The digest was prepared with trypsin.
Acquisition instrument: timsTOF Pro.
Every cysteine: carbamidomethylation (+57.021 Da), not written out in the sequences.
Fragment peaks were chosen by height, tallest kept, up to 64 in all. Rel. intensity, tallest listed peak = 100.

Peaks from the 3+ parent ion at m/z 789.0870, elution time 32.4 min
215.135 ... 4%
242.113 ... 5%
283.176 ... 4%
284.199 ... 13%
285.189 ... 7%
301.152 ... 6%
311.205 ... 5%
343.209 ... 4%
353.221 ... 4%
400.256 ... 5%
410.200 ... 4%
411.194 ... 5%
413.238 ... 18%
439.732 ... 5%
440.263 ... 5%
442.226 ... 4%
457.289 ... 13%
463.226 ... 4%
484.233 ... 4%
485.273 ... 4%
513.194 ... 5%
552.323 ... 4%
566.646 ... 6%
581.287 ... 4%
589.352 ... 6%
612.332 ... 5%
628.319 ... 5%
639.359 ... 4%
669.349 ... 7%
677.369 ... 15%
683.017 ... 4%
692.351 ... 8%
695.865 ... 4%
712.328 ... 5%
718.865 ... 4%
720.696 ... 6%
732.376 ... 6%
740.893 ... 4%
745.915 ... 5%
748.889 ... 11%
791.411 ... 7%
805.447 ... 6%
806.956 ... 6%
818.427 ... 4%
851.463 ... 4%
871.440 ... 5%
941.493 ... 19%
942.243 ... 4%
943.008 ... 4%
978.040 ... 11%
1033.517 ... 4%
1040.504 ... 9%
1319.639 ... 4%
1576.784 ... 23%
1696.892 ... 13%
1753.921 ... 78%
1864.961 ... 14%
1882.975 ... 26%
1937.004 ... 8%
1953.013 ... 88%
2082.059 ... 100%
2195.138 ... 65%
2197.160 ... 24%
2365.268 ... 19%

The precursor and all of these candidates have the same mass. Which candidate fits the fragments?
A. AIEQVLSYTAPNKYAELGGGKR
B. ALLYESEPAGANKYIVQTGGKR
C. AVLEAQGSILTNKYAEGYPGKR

C, which is AVLEAQGSILTNKYAEGYPGKR.

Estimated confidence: 99%
Ions assigned: 283.176 int(PGK) | 284.199 b3 | 343.209 y3-NH3 | 413.238 b4 | 440.263 y4-NH3 | 442.226 int(LEAQ) | 457.289 y4 | 612.332 b6 | 669.349 b7 | 677.369 y6 | 692.351 y12 2+ | 748.889 y13 2+ | 805.447 y14 2+ | 851.463 b9-H2O | 941.493 y17 2+ | 1040.504 y9 | 1696.892 y15 | 1753.921 y16 | 1864.961 y17-NH3 | 1953.013 y18 | 2082.059 y19 | 2195.138 y20